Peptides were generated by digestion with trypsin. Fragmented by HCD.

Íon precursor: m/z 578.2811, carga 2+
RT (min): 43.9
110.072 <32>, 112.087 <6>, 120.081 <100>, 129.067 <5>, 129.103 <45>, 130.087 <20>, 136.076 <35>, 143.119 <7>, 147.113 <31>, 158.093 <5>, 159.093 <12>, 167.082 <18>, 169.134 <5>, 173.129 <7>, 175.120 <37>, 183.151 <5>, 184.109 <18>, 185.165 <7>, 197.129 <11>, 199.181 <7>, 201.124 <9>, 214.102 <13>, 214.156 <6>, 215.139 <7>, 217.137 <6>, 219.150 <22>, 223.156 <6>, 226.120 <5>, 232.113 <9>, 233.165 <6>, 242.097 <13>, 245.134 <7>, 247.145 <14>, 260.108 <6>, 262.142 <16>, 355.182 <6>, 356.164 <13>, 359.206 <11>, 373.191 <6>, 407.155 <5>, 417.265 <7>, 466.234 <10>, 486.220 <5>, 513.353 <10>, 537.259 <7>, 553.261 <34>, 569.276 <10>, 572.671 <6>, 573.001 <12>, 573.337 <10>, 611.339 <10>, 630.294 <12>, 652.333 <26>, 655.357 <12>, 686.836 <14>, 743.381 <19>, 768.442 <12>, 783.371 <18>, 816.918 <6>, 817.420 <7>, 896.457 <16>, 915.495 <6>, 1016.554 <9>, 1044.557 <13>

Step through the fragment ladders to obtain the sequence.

Since the precursor at m/z 578.2811 has charge 2+, its neutral mass is 1154.548 Da.

The y series goes from the C-terminus, and its starting value is water plus a proton (19.018):
y1 147.113: +128.095 = K
y2 262.142: +115.029 = D
y4 466.234: +204.092 = possibly F + G
y5 553.261: +87.027 = S
y6 652.333: +99.072 = V
y7 783.371: +131.038 = M
y8 896.457: +113.086 = L/I
Final y -> MH+: 259.10 = possibly C + R, or M + Q

b series, read from the N-terminus, beginning at a proton (1.007):
b2 260.108: +259.101 = possibly C + R, or M + Q
b3 373.191: +113.083 = L/I

So far the sequence reads {259.101}LMVS{204.092}DK, with masses in place of the unread parts. Each L may be isoleucine.

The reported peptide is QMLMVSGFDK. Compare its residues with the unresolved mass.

QM weighs 259.099, for the gap of 259.101.
GF weighs 204.090, for the gap of 204.092.
Calculated mass 1154.546 Da; observed 1154.548 Da.

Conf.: 99%
Identified fragments: F immonium (120.081) | y1-H2O (129.103) | y5 (553.261) | y1 (147.113) | y6 (652.333) | y1-NH3 (130.087) | y7 (783.371) | y8 (896.457) | y2 (262.142) | b3-NH3 (356.164) | b2-H2O (242.097) | prec-H2O^2+ (569.276) | y4 (466.234) | a2 (232.113) | b3-H2O (355.182) | b3 (373.191) | b2 (260.108) | b4-H2O (486.220) | internal-SGFD (407.155)